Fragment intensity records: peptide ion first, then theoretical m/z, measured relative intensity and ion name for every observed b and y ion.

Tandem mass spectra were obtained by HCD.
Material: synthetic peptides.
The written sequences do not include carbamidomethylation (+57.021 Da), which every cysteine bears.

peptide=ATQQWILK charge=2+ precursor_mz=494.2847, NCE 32
147.1128:796 (y1+)
173.0921:589 (b2+)
260.1969:879 (y2+)
301.1506:44 (b3+)
373.2809:373 (y3+)
408.2423:89 (y6++)
429.2092:65 (b4+)
458.7662:159 (y7++)
559.3602:716 (y4+)
615.2885:78 (b5+)
687.4188:825 (y5+)
728.3726:36 (b6+)
815.4774:999 (y6+)
841.4567:13 (b7+)
916.5251:154 (y7+)

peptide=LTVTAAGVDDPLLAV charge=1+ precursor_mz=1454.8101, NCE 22
486.2922:35 (b5+)
512.3442:323 (y5+)
557.3293:96 (b6+)
614.3508:77 (b7+)
627.3712:93 (y6+)
713.4192:272 (b8+)
742.3981:47 (y7+)
828.4462:233 (b9+)
841.4666:64 (y8+)
898.4880:434 (y9+)
943.4731:966 (b10+)
969.5251:232 (y10+)
1040.5623:174 (y11+)
1141.6100:123 (y12+)
1153.6100:507 (b12+)
1266.6940:999 (b13+)
1337.7311:804 (b14+)

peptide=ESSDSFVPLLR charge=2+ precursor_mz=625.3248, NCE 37
175.1190:205 (y1+)
217.0819:45 (b2+)
288.2030:45 (y2+)
299.2078:2 (y5++)
401.2871:32 (y3+)
498.3398:999 (y4+)
597.4083:272 (y5+)
653.2413:2 (b6+)
744.4767:179 (y6+)
831.5087:199 (y7+)
946.5356:81 (y8+)
1033.5676:84 (y9+)
1120.5997:13 (y10+)

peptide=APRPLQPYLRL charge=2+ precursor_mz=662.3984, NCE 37
132.1019:31 (y1+)
169.0972:64 (b2+)
288.2030:55 (y2+)
325.1983:343 (b3+)
332.2005:173 (b6++)
380.7269:100 (b7++)
401.2871:26 (y3+)
462.2585:27 (b8++)
500.3029:35 (y8++)
535.3351:74 (b5+)
578.3535:94 (y9++)
596.8511:177 (b10++)
626.8799:74 (y10++)
661.4032:268 (y5+)
663.3937:544 (b6+)
789.4617:134 (y6+)
902.5458:44 (y7+)
923.5098:173 (b8+)
999.5986:999 (y8+)
1036.5939:140 (b9+)

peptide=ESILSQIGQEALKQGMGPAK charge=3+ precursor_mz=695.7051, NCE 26
147.1128:17 (y1+)
217.0819:64 (b2+)
315.2027:12 (y3+)
330.1660:117 (b3+)
372.2242:16 (y4+)
443.2500:40 (b4+)
500.7841:8 (y10++)
560.2861:12 (y6+)
565.3054:12 (y11++)
657.8453:399 (y13++)
658.3406:264 (b6+)
688.3447:14 (y7+)
714.3874:306 (y14++)
771.4247:10 (b7+)
778.4167:287 (y15++)
816.4396:17 (y8+)
821.9327:999 (y16++)
878.4747:526 (y17++)
935.0168:117 (y18++)
978.5328:35 (y19++)
1000.5608:18 (y10+)

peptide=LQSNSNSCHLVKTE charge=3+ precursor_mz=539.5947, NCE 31
148.0604:100 (y1+)
242.1499:542 (b2+)
249.1081:379 (y2+)
329.1819:42 (b3+)
363.7109:45 (y6++)
377.2031:520 (y3+)
443.7262:22 (y7++)
476.2715:188 (y4+)
487.2422:84 (y8++)
530.2569:7 (b5+)
544.2637:97 (y9++)
587.7797:246 (y10++)
589.3555:104 (y5+)
644.8011:154 (y11++)
688.3171:999 (y12++)
726.4145:87 (y6+)
752.3464:103 (y13++)
886.4451:57 (y7+)
973.4772:82 (y8+)
1087.5200:50 (y9+)
1174.5521:68 (y10+)
1288.5950:6 (y11+)

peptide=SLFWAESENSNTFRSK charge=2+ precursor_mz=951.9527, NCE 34
147.1128:41 (y1+)
201.1234:518 (b2+)
348.1918:395 (b3+)
390.2459:79 (y3+)
534.2711:115 (b4+)
537.3143:95 (y4+)
585.2809:51 (y10++)
605.3082:100 (b5+)
638.3621:84 (y5+)
649.8022:45 (y11++)
685.3207:92 (y12++)
752.4050:87 (y6+)
778.3604:154 (y13++)
839.4370:168 (y7+)
851.8947:117 (y14++)
953.4799:340 (y8+)
1082.5225:205 (y9+)
1169.5546:692 (y10+)
1298.5972:685 (y11+)
1369.6343:999 (y12+)
1555.7135:351 (y13+)
1702.7820:64 (y14+)

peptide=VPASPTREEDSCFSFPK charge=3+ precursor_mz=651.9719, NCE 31
147.1128:68 (y1+)
197.1284:144 (b2+)
244.1656:531 (y2+)
268.1656:39 (b3+)
355.1976:40 (b4+)
391.2340:67 (y3+)
393.1862:9 (y6++)
478.2660:48 (y4+)
585.2753:71 (b11++)
625.3344:31 (y5+)
701.3088:11 (y11++)
751.8326:31 (y12++)
785.3651:16 (y6+)
800.3590:428 (y13++)
843.8751:793 (y14++)
872.3971:99 (y7+)
879.3936:999 (y15++)
927.9200:411 (y16++)
987.4241:16 (y8+)
1169.5433:60 (b11+)

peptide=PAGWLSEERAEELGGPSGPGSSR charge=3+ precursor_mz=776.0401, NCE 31
169.0972:459 (b2+)
175.1190:216 (y1+)
226.1186:334 (b3+)
372.6854:130 (y8++)
401.1961:43 (y9++)
412.1979:214 (b4+)
503.2572:149 (y5+)
525.2820:138 (b5+)
560.2787:118 (y6+)
612.3140:72 (b6+)
613.7936:74 (b11++)
647.3107:78 (y7+)
678.3149:199 (b12++)
728.8606:88 (y15++)
734.8570:73 (b13++)
744.3635:211 (y8+)
793.3819:188 (y16++)
801.3849:119 (y9+)
857.9032:169 (y17++)
858.4064:361 (y10+)
901.4192:895 (y18++)
957.9612:825 (y19++)
971.4905:131 (y11+)
1051.0009:257 (y20++)
1079.5116:999 (y21++)
1115.0302:649 (y22++)

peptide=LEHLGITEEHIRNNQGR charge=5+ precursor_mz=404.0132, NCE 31
175.1190:199 (y1+)
232.1404:101 (y2+)
332.1812:177 (y8+++)
372.6966:183 (y6++)
375.1954:62 (y9+++)
380.1928:260 (b3+)
429.2386:399 (y7++)
451.8921:302 (y11+++)
489.5868:56 (y12+++)
497.7681:470 (y8++)
508.5940:134 (y13+++)
546.2886:99 (y14+++)
550.2984:123 (b5+)
562.2894:515 (y9++)
626.8107:428 (y10++)
677.3345:999 (y11++)
733.8766:110 (y12++)
762.3873:375 (y13++)

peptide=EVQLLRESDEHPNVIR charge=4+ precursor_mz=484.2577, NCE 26
175.1190:37 (y1+)
229.1183:19 (b2+)
299.6872:189 (y5++)
368.2166:42 (y6++)
432.7379:237 (y7++)
451.2286:396 (y11+++)
488.9233:704 (y12+++)
490.2514:28 (y8++)
501.3144:40 (y4+)
526.6180:999 (y13+++)
533.7675:37 (y9++)
569.3042:879 (y14+++)
598.3671:335 (y5+)
602.3270:44 (y15+++)

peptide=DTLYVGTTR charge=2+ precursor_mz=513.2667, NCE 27
175.1190:37 (y1+)
217.0819:367 (b2+)
267.1557:5 (y5++)
276.1666:27 (y2+)
330.1660:351 (b3+)
348.6874:19 (y6++)
377.2143:65 (y3+)
405.2294:39 (y7++)
434.2358:945 (y4+)
455.7533:2 (y8++)
493.2293:139 (b4+)
533.3042:999 (y5+)
592.2977:17 (b5+)
649.3192:2 (b6+)
696.3675:862 (y6+)
809.4516:249 (y7+)
910.4993:1 (y8+)

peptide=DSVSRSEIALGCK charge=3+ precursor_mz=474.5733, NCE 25
147.1128:255 (y1+)
203.0663:323 (b2+)
239.1281:56 (y4++)
274.6467:87 (y5++)
307.1435:41 (y2+)
364.1649:267 (y3+)
381.1748:48 (b7++)
439.2260:93 (y8++)
473.2354:71 (b9++)
477.2490:392 (y4+)
517.2766:52 (y9++)
548.2861:420 (y5+)
560.7926:984 (y10++)
610.3268:999 (y11++)
653.8428:86 (y12++)
661.3702:76 (y6+)
761.3424:270 (b7+)
874.4265:102 (b8+)
945.4636:61 (b9+)